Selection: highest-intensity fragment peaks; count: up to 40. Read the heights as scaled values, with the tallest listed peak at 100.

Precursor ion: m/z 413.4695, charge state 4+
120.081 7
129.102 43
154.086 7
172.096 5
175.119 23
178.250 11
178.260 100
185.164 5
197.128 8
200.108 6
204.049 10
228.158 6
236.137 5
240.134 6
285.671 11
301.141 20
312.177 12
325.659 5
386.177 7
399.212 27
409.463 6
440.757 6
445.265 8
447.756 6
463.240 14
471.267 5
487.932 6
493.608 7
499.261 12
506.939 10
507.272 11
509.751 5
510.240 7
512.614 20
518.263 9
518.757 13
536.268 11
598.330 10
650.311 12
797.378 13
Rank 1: DGGRLVQKFNHSHR
How sure: very high
Mods: none
Precursor mass error: -0.6 ppm
Protein's organism: Homo sapiens
Observed mass: 1649.849 Da
Order taken from the database: G3-R4
Annotation: y1 175.119; y2 312.177; y3 399.212; y3 2+ 200.108; y4 536.268; y5 650.311; y5 2+ 325.659; y6 797.378; y7 2+ 463.240; y12 3+ 493.608; y13 3+ 512.614; b4 386.177; b5 499.261; b6 598.330; y8-NH3 2+ 518.757; a5 471.267; imm. F 120.081

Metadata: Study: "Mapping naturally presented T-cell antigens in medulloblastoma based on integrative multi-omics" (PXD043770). Species: Homo sapiens. Sample details: material: brain tumor tissue; clinical group: medulloblastoma; extract: HLA class II immunoprecipitation (Tü39 and L243). Proteolytic digestion was not part of the sample preparation. Note that the data were acquired on Orbitrap Fusion Lumos with HCD fragmentation.